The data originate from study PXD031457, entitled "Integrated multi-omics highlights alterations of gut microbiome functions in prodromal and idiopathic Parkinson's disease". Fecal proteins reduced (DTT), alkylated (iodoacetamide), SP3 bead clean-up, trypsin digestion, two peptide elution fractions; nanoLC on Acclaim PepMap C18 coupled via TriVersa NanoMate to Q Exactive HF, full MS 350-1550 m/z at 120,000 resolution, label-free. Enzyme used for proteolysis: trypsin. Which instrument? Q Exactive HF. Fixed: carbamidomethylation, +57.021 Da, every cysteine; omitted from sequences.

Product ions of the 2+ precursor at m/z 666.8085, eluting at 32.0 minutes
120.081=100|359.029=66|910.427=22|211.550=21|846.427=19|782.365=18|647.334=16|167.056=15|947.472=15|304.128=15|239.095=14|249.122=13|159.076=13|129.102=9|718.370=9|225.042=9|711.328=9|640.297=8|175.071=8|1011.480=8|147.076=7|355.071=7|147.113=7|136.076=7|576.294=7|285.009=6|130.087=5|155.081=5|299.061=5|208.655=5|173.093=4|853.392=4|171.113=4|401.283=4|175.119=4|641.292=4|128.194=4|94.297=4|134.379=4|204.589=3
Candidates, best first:
1. SSFTGAAASM[Oxidation]STAK (0.99)
Elemental formula: C54H89N15O22S | Precursor error: -0.2 ppm | Matched intensity: 64% | Backbone bonds with an ion: 8 of 13 | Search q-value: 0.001 | Observed mass: 1331.602 Da | Residues the ladder does not order: S9-A13
Matched peaks:
  120.081 imm(F)
  129.102 y1-H2O
  130.087 y1-NH3
  147.076 a2
  147.113 y1
  155.081 int. TA-H2O
  159.076 int. TG
  173.093 int. TA
  175.071 b2
  249.122 int. FT
  304.128 b3-H2O
  576.294 y6-CH4SO
  640.297 y6
  641.292 y6 13C
  647.334 y7-CH4SO
  711.328 y7
  718.370 y8-CH4SO
  782.365 y8
  846.427 y10-CH4SO
  853.392 y9
  910.427 y10
  947.472 y11-CH4SO
  1011.480 y11